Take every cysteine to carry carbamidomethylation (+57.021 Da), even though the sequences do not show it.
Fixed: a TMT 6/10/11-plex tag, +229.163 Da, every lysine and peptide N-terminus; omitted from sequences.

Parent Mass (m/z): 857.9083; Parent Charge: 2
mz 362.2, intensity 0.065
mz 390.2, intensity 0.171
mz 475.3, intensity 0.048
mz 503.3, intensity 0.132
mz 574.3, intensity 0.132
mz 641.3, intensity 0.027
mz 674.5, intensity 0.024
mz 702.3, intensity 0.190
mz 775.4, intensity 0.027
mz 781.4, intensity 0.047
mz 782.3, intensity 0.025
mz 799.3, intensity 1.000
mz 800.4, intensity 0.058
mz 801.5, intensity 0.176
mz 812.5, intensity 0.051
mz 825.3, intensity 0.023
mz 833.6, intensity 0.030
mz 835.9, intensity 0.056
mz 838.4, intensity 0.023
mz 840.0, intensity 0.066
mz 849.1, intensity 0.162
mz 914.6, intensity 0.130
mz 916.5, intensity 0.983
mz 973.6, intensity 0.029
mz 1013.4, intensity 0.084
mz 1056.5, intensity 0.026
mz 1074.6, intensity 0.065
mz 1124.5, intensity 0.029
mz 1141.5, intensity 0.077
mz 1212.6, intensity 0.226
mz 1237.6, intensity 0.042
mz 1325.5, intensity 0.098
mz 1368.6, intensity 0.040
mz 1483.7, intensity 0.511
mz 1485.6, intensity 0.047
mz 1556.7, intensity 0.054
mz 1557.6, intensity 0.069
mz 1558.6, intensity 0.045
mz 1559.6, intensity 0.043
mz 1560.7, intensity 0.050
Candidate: CIAQVDGTYMDGR, probability 0.99
Modifications: only the fixed ones
Cleavages seen: 11 of 12
Species: Saccharomyces cerevisiae
Explained peaks: y7 = 799.3, b6 = 916.5, b11 = 1483.7, y11 = 1212.6, b4 = 702.3, b5 = 801.5, b1 = 390.2, p-18^2 = 849.1, b3 = 574.3, b2 = 503.3, y12 = 1325.5, y9 = 1013.4, y10 = 1141.5, b8 = 1074.6, a1 = 362.2, y7 iso1 = 800.4, a2 = 475.3, y7-18 = 781.4, b9 = 1237.6, b10 = 1368.6, y10-17 = 1124.5, b7 = 973.6, y5 = 641.3, b8-18 = 1056.5, a4 = 674.5

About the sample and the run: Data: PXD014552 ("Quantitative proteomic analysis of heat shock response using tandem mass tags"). The sample originates from Saccharomyces cerevisiae. Sample details: run type: fraction series; method: TMT 2-plex, multinotch SPS-MS3, Orbitrap Fusion; fraction: super-fraction 8. Fragments were measured at unit resolution, so match them within 0.5 m/z.